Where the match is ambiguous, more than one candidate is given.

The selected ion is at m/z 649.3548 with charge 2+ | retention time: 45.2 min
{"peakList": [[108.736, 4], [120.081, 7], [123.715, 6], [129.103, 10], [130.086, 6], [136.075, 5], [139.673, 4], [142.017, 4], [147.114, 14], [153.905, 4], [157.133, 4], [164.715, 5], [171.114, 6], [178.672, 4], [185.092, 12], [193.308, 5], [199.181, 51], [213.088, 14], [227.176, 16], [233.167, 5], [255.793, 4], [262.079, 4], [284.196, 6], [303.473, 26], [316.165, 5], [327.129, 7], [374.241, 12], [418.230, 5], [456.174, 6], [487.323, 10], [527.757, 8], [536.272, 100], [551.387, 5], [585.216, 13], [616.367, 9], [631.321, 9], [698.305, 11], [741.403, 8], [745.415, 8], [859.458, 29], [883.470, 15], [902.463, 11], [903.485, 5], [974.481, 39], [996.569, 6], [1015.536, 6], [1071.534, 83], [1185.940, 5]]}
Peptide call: LLPDNEEINLK (confidence 99%)
Elemental formula: C57H96N14O20
Theoretical neutral mass: 1296.6925 Da
Precursor error: +1.9 ppm
Bond coverage: 8 of 10
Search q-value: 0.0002
Taxon: Drosophila melanogaster
Measured neutral mass: 1296.695 Da
Interpreted peaks:
mz,ion
147.114,y1
374.241,y3
487.323,y4
616.367,y5
745.415,y6
859.458,y7
974.481,y8
1071.534,y9
536.272,y9^2
227.176,b2
129.103,y1-H2O
130.086,y1-NH3
527.757,y9-NH3^2
199.181,a2
185.092,internal PD-CO
213.088,internal PD
327.129,internal PDN
456.174,internal PDNE
585.216,internal PDNEE
698.305,internal PDNEEI

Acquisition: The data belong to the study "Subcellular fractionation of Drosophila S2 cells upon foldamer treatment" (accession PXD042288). The sample originates from Drosophila melanogaster. Conditions of this sample: material: cultured cells; medium: Schneider's Drosophila medium; time: 48 h. The proteins had been digested by trypsin. Instrument = Q Exactive HF; fragmentation = HCD.